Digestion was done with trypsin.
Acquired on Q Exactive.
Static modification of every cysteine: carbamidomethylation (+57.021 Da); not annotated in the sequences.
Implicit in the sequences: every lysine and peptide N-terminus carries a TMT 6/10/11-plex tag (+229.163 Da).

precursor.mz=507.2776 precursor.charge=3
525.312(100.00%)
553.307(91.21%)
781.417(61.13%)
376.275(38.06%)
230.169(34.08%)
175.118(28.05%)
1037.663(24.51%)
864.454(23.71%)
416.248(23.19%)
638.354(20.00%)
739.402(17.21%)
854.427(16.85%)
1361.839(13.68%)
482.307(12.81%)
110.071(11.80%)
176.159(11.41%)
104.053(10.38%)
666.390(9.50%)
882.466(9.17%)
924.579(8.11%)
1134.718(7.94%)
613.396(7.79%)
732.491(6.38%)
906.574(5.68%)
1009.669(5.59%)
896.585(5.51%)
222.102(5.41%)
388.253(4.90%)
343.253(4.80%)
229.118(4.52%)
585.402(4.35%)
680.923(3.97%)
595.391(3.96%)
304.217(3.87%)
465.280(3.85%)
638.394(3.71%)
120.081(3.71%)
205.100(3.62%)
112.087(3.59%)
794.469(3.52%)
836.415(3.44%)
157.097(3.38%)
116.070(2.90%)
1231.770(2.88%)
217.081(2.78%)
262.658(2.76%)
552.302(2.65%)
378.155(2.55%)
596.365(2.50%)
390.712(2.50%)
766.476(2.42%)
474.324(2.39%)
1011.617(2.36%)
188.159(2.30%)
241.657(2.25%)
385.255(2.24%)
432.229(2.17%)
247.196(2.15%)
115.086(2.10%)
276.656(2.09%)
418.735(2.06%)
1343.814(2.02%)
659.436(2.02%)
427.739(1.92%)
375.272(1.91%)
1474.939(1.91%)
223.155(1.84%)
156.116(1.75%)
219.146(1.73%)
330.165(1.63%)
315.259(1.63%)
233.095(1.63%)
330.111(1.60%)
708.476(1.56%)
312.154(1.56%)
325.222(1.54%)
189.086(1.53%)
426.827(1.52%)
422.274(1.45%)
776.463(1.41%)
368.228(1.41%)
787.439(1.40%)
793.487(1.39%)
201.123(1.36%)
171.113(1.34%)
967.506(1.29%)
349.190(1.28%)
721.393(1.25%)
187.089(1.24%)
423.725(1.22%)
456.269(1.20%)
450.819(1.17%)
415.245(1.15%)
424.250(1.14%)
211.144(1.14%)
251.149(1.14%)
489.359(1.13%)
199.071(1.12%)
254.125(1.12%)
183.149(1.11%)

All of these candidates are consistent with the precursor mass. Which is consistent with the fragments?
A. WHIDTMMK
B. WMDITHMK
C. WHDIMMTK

Choose A, WHIDTMMK.

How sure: confident, 99%
Peak annotations: y1 at 376.28; y3 at 638.35; y4 at 739.40; y5 at 854.43; y6 at 967.51; b1 at 416.25; b2 at 553.31; b3 at 666.39; b4 at 781.42; b5 at 882.47; y4-18 at 721.39; y5-18 at 836.42; b5-18 at 864.45; a1 at 388.25; a2 at 525.31; a3 at 638.39; int. DT-28 at 189.09; int. DT-18 at 199.07; int. ID-28 at 201.12; int. TM-28 at 205.10; int. DT at 217.08; int. HI-28 at 223.16; int. ID at 229.12; int. TM at 233.10; int. HI at 251.15; int. IDT-18 at 312.15; int. IDT at 330.17; M immonium at 104.05; H immonium at 110.07; cleaved tag at 230.17